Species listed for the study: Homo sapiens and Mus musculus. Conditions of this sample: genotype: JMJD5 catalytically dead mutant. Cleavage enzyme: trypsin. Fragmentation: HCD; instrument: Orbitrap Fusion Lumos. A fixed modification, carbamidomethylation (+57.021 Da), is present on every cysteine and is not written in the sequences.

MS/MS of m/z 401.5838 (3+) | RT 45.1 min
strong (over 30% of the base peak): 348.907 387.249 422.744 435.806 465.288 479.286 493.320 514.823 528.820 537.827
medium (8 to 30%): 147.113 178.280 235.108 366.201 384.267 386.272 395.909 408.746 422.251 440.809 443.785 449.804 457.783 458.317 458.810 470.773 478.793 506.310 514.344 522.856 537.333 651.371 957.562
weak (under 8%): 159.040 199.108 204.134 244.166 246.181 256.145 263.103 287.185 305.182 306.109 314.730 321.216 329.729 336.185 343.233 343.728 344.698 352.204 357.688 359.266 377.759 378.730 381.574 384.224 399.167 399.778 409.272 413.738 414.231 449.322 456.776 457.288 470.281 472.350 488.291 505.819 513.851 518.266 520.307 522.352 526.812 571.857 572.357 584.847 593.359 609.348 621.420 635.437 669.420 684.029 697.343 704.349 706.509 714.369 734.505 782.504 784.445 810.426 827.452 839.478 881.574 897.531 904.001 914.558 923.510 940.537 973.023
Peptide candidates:
- [Carbamyl]-DFIRRLLVK, 85%
Modifications: carbamylation on the N-terminus; Elemental formula: C55H95N17O13; Theoretical neutral mass: 1201.7295 Da; Precursor mass error: +0.0 ppm; Matched intensity: 41%; Backbone bonds with an ion: 7 of 8; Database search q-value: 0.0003; Order not shown by the fragments: I3-R4
Peak identities:
| m/z | ion |
|---|---|
| 147.113 | y1 |
| 159.040 | b1 |
| 246.181 | y2 |
| 306.109 | b2 |
| 314.730 | y5^2+ |
| 348.907 | y8^3+ |
| 357.688 | b5-NH3^2+ |
| 359.266 | y3 |
| 366.201 | b5^2+ |
| 384.267 | y6-NH3^2+ |
| 395.909 | precursor-NH3^3+ |
| 413.738 | b6-H2O^2+ |
| 414.231 | b6-NH3^2+ |
| 422.744 | b6^2+ |
| 440.809 | y7-NH3^2+ |
| 449.322 | y7^2+ |
| 470.281 | b7-H2O^2+ |
| 470.773 | b7-NH3^2+ |
| 472.350 | y4 |
| 479.286 | b7^2+ |
| 514.344 | y8-NH3^2+ |
| 520.307 | b8-NH3^2+ |
| 522.856 | y8^2+ |
| 528.820 | b8^2+ |
| 714.369 | b5-NH3 |
| 827.452 | b6-NH3 |
| 940.537 | b7-NH3 |
| 957.562 | b7 |